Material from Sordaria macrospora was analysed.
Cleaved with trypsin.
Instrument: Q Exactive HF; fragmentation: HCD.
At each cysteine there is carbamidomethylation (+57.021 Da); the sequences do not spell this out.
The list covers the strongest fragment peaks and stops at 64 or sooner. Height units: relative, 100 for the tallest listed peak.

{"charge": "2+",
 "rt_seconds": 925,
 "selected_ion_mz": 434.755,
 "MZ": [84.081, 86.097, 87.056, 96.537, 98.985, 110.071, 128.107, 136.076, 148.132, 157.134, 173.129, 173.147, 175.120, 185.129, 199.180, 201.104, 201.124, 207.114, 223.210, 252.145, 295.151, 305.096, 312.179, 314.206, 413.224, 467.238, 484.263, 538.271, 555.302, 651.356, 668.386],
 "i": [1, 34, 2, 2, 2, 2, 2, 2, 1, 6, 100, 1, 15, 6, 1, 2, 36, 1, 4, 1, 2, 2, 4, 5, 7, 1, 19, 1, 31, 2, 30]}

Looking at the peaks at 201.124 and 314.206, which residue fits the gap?
Gap: 113.082 | Match: leucine or isoleucine (L/I) | Residue mass: 113.084

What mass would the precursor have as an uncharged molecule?
Applying (m/z − 1.00728) × 2 yields 867.495 Da.

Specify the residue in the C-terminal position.
R (arginine).

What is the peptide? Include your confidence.
SILAATHR
P(correct): 0.99
Other contenders: n/a

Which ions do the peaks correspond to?
86.10 = immonium L/I | 110.07 = immonium H | 157.13 = internal-LA-CO | 173.13 = a2 | 175.12 = y1 | 185.13 = internal-LA | 201.12 = b2 | 295.15 = y2-NH3 | 312.18 = y2 | 314.21 = b3 | 413.22 = y3 | 467.24 = y4-NH3 | 484.26 = y4 | 538.27 = y5-NH3 | 555.30 = y5 | 651.36 = y6-NH3 | 668.39 = y6

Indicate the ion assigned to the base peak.
m/z 173.129, ion a2, the first 2 residues (SI), charge 1+, minus CO.